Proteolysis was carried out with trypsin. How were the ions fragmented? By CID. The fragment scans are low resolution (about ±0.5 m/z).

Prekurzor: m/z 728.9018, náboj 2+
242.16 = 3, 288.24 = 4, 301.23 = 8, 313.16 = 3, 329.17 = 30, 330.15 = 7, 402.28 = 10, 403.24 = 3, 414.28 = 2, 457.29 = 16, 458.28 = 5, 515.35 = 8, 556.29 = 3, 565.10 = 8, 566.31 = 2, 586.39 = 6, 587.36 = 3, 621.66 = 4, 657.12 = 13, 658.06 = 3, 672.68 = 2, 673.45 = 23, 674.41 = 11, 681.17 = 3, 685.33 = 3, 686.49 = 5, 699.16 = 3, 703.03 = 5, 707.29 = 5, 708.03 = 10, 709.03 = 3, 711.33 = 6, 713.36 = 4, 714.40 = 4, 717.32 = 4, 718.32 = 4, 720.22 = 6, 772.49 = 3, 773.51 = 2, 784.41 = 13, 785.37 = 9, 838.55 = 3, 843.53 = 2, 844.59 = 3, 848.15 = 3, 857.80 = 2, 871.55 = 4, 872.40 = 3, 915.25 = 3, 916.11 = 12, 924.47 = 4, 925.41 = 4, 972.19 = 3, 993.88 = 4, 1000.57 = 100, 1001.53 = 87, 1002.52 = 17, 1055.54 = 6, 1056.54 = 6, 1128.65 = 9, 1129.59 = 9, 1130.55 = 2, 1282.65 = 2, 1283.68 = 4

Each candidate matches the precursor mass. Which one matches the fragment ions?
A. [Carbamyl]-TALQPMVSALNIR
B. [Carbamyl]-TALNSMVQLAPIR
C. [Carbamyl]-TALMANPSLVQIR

Final answer: A, [Carbamyl]-TALQPMVSALNIR.

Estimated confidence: good, 90%
Peaks accounted for: 288.24 [y2], 301.23 [a3], 329.17 [b3], 402.28 [y3], 403.24 [y3 iso1], 457.29 [b4], 458.28 [b4 iso1], 515.35 [y4], 565.10 [y10(2+)], 586.39 [y5], 657.12 [y12(2+)], 673.45 [y6], 674.41 [y6 iso1], 685.33 [b6], 772.49 [y7], 784.41 [b7], 871.55 [b8], 872.40 [b8 iso1], 924.47 [b9-18], 925.41 [b9-17], 1000.57 [y9], 1055.54 [b10], 1128.65 [y10], 1282.65 [b12]